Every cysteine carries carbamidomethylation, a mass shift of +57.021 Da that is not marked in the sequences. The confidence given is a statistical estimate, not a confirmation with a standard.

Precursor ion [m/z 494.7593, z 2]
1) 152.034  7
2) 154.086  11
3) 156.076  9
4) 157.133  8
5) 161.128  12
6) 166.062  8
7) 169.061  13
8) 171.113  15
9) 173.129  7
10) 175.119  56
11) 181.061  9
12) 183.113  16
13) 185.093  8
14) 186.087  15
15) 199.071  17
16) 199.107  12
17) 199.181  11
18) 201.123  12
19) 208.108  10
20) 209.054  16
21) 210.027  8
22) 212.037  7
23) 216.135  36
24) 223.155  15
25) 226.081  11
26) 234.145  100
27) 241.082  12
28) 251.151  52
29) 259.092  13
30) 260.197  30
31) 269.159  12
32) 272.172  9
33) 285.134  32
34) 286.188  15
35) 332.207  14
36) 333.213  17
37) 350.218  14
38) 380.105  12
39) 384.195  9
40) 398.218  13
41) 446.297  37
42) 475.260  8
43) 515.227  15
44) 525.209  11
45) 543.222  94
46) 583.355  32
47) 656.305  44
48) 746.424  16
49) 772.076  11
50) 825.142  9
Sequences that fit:
1) [Formyl]-ETFHLVSK 80%
2) ET[Formyl]FHLVSK 10%
Same sequence; the site is what is uncertain.
Protein match: AP-3 complex subunit sigma-1 (Ap3s1, Q9DCR2) | Protein positions: 34-41 | Species: Mus musculus | Neutral mass: 987.504 Da
Identified fragments under the best match: 234.15 -> y2, 333.21 -> y3, 446.30 -> y4, 583.36 -> y5, 259.09 -> b2, 543.22 -> b4, 656.31 -> b5, 216.14 -> y2-18, 241.08 -> b2-18, 525.21 -> b4-18, 515.23 -> a4, 223.16 -> int(HL-28), 251.15 -> int(HL), 285.13 -> int(FH), 350.22 -> int(HLV), 398.22 -> int(FHL)

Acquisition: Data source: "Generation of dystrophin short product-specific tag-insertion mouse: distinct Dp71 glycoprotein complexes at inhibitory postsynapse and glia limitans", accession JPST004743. Biological source: Mus musculus. Protein cleavage by trypsin. For these measurements the instrument was Q Exactive and fragmentation was done by HCD.